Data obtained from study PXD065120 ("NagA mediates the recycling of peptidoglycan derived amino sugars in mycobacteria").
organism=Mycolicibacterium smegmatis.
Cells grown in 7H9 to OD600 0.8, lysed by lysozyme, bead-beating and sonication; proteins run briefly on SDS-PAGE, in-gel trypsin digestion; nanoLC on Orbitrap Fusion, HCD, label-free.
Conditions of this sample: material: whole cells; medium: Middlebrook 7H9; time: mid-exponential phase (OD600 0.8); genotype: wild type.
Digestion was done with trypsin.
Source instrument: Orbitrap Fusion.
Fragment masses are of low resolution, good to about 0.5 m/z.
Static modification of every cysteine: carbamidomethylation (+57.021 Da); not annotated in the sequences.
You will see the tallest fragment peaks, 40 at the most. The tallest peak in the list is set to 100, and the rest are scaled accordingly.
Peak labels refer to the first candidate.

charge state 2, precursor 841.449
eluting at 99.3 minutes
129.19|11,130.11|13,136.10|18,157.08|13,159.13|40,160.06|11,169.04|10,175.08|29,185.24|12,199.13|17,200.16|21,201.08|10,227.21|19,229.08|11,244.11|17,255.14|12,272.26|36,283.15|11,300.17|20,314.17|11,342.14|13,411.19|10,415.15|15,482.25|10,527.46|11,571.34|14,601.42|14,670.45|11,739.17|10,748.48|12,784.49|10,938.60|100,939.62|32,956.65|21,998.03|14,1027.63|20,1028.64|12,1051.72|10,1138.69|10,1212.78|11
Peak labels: y1 (175.08) | y9 (938.60) | y10 (1051.72) | y11 (1138.69) | y14++ (748.48) | b2 (300.17) | b3 (415.15) | y1-H2O (157.08) | y2-NH3 (255.14) | b2-NH3 (283.15) | y2 or a2 (272.26) | y9 isotope (939.62)
Possible peptides:
* WLDESIPALNGLTPR	99%
Calculated mass: 1680.8835 Da | Intensity explained: 43% | Cleavages seen: 7 of 14 | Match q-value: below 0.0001 | Observed mass: 1680.883 Da